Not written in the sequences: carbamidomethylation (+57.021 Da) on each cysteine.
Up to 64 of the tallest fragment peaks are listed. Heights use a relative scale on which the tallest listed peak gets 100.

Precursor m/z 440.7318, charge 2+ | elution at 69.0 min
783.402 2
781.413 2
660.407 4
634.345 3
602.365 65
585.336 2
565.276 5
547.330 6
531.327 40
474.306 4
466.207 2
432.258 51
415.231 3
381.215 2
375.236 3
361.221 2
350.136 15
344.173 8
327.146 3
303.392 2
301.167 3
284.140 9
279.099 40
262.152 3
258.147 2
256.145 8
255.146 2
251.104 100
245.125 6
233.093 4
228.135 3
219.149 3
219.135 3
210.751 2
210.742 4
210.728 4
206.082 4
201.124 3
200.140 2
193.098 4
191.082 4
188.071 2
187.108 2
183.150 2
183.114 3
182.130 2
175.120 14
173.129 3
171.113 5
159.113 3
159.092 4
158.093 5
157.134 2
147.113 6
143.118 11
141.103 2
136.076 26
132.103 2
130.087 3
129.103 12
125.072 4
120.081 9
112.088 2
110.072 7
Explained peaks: {"175.120": "y1 +R", "262.152": "y2 +S", "375.236": "y3 +L", "432.258": "y4 +G", "531.327": "y5 +V", "602.365": "y6 +A", "279.099": "b2 +DY", "350.136": "b3 +A", "158.093": "y1-NH3", "245.125": "y2-NH3", "415.231": "y4-NH3", "585.336": "y6-NH3", "251.104": "a2", "143.118": "AV-CO internal", "171.113": "AV internal", "173.129": "LS-CO internal", "183.114": "LS-H2O internal", "201.124": "LS internal", "228.135": "AVG internal", "258.147": "GLS internal", "112.088": "immonium R-NH3", "136.076": "immonium Y"}
Interpretation: DYAVGLSR
P(correct): 0.99
Chemical formula: C38H61N11O13
Monoisotopic mass: 879.4450 Da
Organism: Drosophila melanogaster
Peptide ends: one end was not made by the enzyme

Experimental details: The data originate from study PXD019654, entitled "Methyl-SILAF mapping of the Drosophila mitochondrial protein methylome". Organism(s): Drosophila melanogaster. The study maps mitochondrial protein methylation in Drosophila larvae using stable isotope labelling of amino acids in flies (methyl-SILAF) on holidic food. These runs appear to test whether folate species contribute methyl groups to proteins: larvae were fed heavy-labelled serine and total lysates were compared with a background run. Peptides were produced with trypsin as the protease. Method used for fragmentation: HCD.